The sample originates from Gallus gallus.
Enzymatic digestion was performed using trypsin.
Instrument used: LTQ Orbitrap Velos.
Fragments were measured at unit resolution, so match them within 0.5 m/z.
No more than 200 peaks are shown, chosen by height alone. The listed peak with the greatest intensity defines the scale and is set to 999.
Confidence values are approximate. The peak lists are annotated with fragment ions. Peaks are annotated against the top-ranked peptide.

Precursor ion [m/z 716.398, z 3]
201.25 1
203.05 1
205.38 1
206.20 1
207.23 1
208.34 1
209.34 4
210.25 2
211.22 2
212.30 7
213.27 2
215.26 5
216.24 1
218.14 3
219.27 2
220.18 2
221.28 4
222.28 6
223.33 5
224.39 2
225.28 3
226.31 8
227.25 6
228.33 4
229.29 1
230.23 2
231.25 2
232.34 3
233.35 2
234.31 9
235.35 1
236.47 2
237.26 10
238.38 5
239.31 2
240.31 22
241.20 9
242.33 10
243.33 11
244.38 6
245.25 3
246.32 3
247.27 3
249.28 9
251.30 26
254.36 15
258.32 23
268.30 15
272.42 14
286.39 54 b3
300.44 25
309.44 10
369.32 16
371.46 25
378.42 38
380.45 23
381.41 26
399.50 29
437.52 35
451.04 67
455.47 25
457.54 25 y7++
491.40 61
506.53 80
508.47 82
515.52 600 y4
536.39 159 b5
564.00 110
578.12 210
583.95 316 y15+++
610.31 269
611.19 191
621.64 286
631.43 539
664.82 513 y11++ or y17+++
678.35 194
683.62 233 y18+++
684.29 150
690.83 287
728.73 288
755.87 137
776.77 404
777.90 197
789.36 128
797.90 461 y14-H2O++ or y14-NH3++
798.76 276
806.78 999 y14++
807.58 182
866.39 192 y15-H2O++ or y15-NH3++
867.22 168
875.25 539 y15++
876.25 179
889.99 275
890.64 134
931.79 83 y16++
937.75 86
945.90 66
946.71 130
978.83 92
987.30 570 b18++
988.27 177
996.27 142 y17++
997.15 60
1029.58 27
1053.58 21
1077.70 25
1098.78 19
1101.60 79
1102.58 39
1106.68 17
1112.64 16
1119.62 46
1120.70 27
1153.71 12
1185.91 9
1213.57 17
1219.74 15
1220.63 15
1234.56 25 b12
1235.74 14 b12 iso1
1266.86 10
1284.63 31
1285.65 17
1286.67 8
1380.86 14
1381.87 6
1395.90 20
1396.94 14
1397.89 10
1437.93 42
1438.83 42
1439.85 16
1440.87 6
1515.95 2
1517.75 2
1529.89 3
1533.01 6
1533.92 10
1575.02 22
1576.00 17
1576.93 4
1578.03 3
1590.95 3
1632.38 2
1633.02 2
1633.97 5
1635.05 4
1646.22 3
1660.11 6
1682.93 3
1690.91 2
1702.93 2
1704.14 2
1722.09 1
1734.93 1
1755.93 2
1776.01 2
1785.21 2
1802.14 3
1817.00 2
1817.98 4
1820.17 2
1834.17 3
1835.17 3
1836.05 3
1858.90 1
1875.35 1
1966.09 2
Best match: VGELHGNLSQAQRLEALRR
Chance of being right: 99%
Modifications: none
Theoretical neutral mass: 2146.1719 Da
Backbone bonds with an ion: 8 of 18
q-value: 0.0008